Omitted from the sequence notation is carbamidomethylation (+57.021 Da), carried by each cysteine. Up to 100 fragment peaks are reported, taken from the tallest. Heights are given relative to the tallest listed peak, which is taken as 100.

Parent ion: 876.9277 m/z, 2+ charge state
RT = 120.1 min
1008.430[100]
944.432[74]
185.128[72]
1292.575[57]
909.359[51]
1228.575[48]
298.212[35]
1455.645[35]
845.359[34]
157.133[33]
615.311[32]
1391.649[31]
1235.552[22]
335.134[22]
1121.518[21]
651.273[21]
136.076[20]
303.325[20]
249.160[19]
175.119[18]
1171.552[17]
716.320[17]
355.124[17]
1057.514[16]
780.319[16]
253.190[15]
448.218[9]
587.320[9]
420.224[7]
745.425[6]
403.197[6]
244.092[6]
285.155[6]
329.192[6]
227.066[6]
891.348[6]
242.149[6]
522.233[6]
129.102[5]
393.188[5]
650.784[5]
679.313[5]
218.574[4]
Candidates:
1) ALLYGNIVEEEEAM(+15.99)R | confident
Modifications: oxidation on M14; Formula: C75H121N19O27S; Mass error: +0.5 ppm; Explained intensity: 86%; Bonds covered: 12 of 14; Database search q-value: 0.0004; Measured neutral mass: 1751.841 Da; Residues whose order the peaks leave open: A1-L2, A13-M14
Identified fragments: 136.08 (Imm-Y) | 157.13 (a(2)) | 175.12 (y(1)) | 185.13 (b(2)) | 285.16 (internal-GNI) | 298.21 (b(3)) | 329.19 (y(3)-CH4SO) | 335.13 (internal-YGN) | 393.19 (y(3)) | 448.22 (internal-LYGN) | 522.23 (y(4)) | 615.31 (b(6)-NH3) | 651.27 (y(5)) | 716.32 (y(6)-CH4SO) | 745.43 (b(7)) | 780.32 (y(6)) | 845.36 (y(7)-CH4SO) | 891.35 (y(7)-H2O) | 909.36 (y(7)) | 944.43 (y(8)-CH4SO) | 1008.43 (y(8)) | 1057.51 (y(9)-CH4SO) | 1121.52 (y(9)) | 1171.55 (y(10)-CH4SO) | 1228.58 (y(11)-CH4SO) | 1235.55 (y(10)) | 1292.58 (y(11)) | 1391.65 (y(12)-CH4SO) | 1455.65 (y(12))

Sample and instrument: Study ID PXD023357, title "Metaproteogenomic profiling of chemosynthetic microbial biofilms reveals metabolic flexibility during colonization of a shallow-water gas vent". Conditions of this sample: organism: microbial mat metagenome (Epsilon- and Gammaproteobacteria); material: filamentous microbial biofilm; setting: shallow-water marine gas vent, about 3 m depth; extract: total protein, Laemmli buffer and urea, in-gel trypsin digest; method: label-free nanoLC-MS/MS, C18, Q Exactive HF, data-dependent acquisition. The protease here was trypsin.